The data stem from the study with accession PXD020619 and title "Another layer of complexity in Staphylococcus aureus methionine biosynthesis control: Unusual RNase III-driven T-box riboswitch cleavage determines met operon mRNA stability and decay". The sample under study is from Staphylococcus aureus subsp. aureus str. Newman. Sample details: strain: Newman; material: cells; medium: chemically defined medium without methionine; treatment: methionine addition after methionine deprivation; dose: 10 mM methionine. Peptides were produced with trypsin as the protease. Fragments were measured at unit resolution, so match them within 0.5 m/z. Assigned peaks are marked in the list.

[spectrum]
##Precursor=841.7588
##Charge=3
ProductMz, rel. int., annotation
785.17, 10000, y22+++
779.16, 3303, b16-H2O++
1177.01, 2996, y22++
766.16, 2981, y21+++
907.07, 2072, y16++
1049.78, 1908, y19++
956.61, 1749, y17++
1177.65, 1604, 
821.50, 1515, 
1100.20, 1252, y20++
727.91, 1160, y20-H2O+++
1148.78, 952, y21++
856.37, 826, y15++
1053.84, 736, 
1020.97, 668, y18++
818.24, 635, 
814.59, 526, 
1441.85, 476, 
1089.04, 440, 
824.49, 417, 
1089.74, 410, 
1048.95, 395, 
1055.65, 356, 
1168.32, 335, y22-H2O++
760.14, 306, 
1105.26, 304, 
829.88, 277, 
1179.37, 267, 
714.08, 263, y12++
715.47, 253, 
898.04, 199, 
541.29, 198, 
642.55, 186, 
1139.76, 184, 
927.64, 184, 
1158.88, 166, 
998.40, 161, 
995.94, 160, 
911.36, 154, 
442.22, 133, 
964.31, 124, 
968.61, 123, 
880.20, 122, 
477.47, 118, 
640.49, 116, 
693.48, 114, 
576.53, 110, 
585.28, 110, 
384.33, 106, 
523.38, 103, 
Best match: AVGPTGEVTGIDFSENMLEVGK[Label:13C(6)15N(2)]EK[Label:13C(6)15N(2)]
Assignment confidence: firm
Competing matches: none
Chemical formula: C96[13C]12H175N23[15N]4O39S
Calculated monoisotopic mass: 2522.2545 Da
Explained intensity: 72%
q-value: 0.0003
Measured neutral mass: 2522.255 Da
Stretches of unproven order: A1-V2, G10-D12, F13-K24